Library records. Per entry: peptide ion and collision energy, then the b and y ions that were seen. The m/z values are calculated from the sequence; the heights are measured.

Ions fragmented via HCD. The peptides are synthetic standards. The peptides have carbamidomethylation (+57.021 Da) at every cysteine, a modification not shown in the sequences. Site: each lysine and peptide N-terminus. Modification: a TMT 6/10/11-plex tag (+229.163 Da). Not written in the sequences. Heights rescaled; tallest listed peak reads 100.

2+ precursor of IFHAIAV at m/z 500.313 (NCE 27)
189.1234=6.0% (y2)
302.2074=2.0% (y3)
349.7130=100.0% (b4++)
406.2550=55.0% (b5++)
441.7736=48.0% (b6++)
490.3227=3.0% (b2)
627.3816=8.0% (b3)
698.4187=15.0% (b4)
811.5027=3.0% (b5)

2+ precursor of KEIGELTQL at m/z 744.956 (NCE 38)
132.1019=2.0% (y1)
260.1605=6.0% (y2)
361.2082=4.0% (y3)
443.7917=10.0% (b4++)
508.3130=100.0% (b5++)
564.8551=51.0% (b6++)
587.4281=7.0% (b1)
615.3789=37.0% (b7++)
679.4082=23.0% (b8++)
716.4707=9.0% (b2)
829.5547=6.0% (b3)
886.5762=5.0% (b4)
1015.6188=22.0% (b5)
1128.7029=9.0% (b6)
1229.7506=6.0% (b7)

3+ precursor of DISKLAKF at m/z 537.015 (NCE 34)
345.1971=88.0% (b1)
451.7892=38.0% (b4++)
458.2812=27.0% (b2)
508.3312=50.0% (b5++)
523.3442=32.0% (y2)
532.8652=21.0% (y5++)
543.8498=37.0% (b6++)
545.3132=13.0% (b3)
576.3813=45.0% (y6++)
594.3813=41.0% (y3)
632.9233=100.0% (y7++)
707.4653=24.0% (y4)